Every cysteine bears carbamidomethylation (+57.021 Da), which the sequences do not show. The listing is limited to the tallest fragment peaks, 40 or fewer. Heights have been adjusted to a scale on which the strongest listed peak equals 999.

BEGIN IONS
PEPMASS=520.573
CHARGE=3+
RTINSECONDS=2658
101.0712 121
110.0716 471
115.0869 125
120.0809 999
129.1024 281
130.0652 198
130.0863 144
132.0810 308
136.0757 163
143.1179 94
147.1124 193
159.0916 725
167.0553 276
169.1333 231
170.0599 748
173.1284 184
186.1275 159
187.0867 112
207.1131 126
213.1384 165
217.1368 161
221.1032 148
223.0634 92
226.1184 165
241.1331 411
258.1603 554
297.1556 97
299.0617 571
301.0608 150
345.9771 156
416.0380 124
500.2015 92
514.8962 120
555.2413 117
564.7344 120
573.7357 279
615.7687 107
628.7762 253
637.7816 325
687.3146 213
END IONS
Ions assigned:
147.1124 y1 +K
637.7816 y11(2+)
687.3146 y12(2+) +V
129.1024 y1-H2O
130.0863 y1-NH3
555.2413 y10-H2O(2+)
628.7762 y11-H2O(2+)
258.1603 a2
514.8962 precursor-NH3(3+)
101.0712 imm. Q
120.0809 imm. F
159.0916 imm. W
Matches:
  WVFGETDELIGQK + a calcium ion in place of two protons (+37.947 Da) (site open) [uncertain]
Neutral mass: 1558.697 Da

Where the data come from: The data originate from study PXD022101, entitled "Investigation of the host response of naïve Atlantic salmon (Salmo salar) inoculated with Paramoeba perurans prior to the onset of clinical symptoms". organism=Salmo salar. Recorded for this sample: material: blood serum. Protease for the digest: trypsin. MS2 spectra: HCD, acquired on Q Exactive.